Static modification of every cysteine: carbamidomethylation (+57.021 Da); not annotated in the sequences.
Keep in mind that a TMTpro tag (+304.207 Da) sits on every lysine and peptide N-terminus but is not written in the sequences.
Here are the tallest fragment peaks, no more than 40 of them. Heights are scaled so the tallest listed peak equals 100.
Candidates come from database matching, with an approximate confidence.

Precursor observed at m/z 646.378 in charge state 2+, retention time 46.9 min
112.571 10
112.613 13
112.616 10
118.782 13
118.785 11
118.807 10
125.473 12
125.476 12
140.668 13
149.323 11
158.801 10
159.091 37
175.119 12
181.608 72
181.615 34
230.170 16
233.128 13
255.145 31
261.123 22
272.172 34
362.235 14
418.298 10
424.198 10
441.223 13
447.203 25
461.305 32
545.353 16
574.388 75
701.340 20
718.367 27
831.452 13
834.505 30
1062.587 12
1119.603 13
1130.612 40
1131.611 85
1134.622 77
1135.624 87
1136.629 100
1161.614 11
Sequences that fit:
1. GVLPYWPR - 0.99
PTMs: only the fixed ones; Matched intensity: 33%; Bonds covered: 6 of 7; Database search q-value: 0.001; Taxon: Homo sapiens
Peak labels:
- 175.119: y1
- 272.172: y2
- 718.367: y5
- 831.452: y6
- 362.235: b1
- 461.305: b2
- 574.388: b3
- 834.505: b5
- 255.145: y2-NH3
- 441.223: y3-NH3
- 701.340: y5-NH3
- 447.203: internal PYW
- 159.091: immonium W

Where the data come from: The analysed material came from Homo sapiens. Urea lysis, reduction and alkylation, chloroform-methanol precipitation, LysC/trypsin digestion, TMT labelling, basic pH reversed-phase fractionation (96 concatenated to 24, 12 analysed), LC-MS/MS on Orbitrap Eclipse. Recorded for this sample: material: Merkel cell carcinoma cells. Digest: trypsin. Run on Orbitrap Eclipse, fragmented with HCD.